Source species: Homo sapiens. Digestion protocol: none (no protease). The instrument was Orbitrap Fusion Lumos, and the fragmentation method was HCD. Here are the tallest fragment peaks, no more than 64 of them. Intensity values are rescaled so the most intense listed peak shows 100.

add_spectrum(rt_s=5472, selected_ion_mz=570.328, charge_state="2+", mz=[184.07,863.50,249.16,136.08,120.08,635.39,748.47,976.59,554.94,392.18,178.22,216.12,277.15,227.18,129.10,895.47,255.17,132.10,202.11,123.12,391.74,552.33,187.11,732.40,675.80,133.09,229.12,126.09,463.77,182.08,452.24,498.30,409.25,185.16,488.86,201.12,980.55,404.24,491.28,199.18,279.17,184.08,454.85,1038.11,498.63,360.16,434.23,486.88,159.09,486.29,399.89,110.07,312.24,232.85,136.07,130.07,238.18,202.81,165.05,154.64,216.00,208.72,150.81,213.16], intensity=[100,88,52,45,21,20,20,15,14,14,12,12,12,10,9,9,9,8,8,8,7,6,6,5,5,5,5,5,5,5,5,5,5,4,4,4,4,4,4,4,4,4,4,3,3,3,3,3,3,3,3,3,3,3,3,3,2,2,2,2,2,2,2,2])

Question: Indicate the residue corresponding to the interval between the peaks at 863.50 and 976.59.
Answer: Here the gap is 113.09, a match for leucine or isoleucine (L/I) with its residue mass of 113.08.

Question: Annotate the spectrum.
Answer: 132.10 y1 | 635.39 y5 | 748.47 y6 | 863.50 y7 | 976.59 y8 | 277.15 b2 | 392.18 b3 | 732.40 b6 | 895.47 b7 | 227.18 y2-H2O | 249.16 a2 | 201.12 internal LD-CO | 229.12 internal LD | 136.08 immonium Y

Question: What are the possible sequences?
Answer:
- YLDIARYLL: 0.98

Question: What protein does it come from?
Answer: Protein phosphatase 1 regulatory subunit 12C (PPP1R12C, Q9BZL4), residues 146 to 154.